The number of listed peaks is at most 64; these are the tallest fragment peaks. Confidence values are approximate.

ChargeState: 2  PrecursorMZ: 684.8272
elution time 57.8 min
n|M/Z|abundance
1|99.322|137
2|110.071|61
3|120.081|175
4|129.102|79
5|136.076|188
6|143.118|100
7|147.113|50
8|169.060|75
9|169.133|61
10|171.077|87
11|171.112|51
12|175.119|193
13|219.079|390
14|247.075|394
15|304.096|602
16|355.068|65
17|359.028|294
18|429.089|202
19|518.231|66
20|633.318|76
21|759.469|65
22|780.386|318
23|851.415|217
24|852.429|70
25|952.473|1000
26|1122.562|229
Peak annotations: 175.119 is y1, 633.318 is y5, 780.386 is y6, 851.415 is y7, 952.473 is y8, 1122.562 is y10, 247.075 is b2, 304.096 is b3, 518.231 is b5, 219.079 is a2, 143.118 is internal-GI-28, 171.112 is internal-GI, 120.081 is imm(F)
Match: DMGITAFELSER (confidence 0.99)
Mods: none
Elemental formula: C58H93N15O21S
Monoisotopic mass: 1367.6391 Da
Precursor mass error: +0.5 ppm
Matched intensity: 73%
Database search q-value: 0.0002
Protein match: E3 ubiquitin-protein ligase listerin (RKR1, Q04781)

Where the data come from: Species sampled: Saccharomyces cerevisiae. The study tests whether N-terminal acetyltransferases NatA, NatB and NatC bind translating ribosomes that make specific sets of proteins, especially mitochondrial precursors for NatC. Protein A-tagged catalytic subunits (Ard1p, Nat3p, Mak3p) were immunoprecipitated by selective translating ribosome affinity purification, with an untagged strain as control. Co-purified proteins were identified by label-free LC-MS/MS in two independent experiments. The peptides result from digestion with trypsin. Instrument: Q Exactive; fragmentation: HCD.